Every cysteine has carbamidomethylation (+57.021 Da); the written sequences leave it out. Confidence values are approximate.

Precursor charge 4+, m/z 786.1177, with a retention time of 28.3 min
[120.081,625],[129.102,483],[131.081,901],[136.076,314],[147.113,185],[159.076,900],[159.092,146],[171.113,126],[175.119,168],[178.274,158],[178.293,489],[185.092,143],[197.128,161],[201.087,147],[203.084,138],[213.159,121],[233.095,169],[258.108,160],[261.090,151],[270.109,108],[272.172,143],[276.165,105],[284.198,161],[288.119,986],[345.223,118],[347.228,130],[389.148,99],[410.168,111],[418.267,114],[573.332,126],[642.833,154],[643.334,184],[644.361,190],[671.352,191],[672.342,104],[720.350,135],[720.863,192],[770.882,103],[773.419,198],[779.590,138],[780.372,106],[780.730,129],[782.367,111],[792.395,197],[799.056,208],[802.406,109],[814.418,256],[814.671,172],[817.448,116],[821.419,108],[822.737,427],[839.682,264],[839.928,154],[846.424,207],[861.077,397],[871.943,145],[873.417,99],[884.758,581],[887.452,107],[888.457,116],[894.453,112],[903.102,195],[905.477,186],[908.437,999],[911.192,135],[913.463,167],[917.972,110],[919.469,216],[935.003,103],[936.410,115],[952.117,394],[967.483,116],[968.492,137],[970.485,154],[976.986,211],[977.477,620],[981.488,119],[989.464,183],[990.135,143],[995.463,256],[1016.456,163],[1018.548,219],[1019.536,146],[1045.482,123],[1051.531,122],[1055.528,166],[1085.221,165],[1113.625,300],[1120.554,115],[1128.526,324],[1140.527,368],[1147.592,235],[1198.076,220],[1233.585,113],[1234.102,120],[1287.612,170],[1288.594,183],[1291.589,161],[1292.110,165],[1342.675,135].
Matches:
1. SAEMAADAGDNFKETYVGHELLNMEASLK (99%)
PTMs: none | Molecular formula: C134H209N35O48S2 | Theoretical neutral mass: 3140.4431 Da | Bond coverage: 18 of 28 | Protein: Actin-like protein 7B (Actl7b, Q9QY83) | Species: Mus musculus | Measured neutral mass: 3140.442 Da | Order not fixed by the main ion series: S1-A2, G9-F12, K13-T15, Y16-V17, N23-E25, S27-L28
Identified fragments: 120.081 (Imm-F); 129.102 (y1-H2O); 131.081 (a2); 136.076 (Imm-Y); 147.113 (y1); 159.076 (b2); 201.087 (int(AE)); 203.084 (int(MA)); 233.095 (int(EM-CO)); 258.108 (int(AAD)); 261.090 (int(EM)); 270.109 (b3-H2O); 288.119 (b3); 347.228 (y3); 389.148 (int(MAAD)); 418.267 (y4); 642.833 (y11²⁺); 643.334 (y11²⁺+i); 671.352 (y12²⁺); 792.395 (y7); 799.056 (y21³⁺); 802.406 (y14²⁺); 822.737 (y22³⁺); 861.077 (y23³⁺); 884.758 (y24³⁺); 887.452 (y8-H2O); 888.457 (y8-NH3); 905.477 (y8); 908.437 (y25³⁺); 952.117 (y26³⁺); 981.488 (y17²⁺); 1018.548 (y9); 1147.592 (y10); 1198.076 (y21²⁺); 1233.585 (y22²⁺)

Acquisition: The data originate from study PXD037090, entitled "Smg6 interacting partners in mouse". Source species: Mus musculus. The peptides result from digestion with trypsin. MS/MS on LTQ Orbitrap Elite, fragmentation by HCD.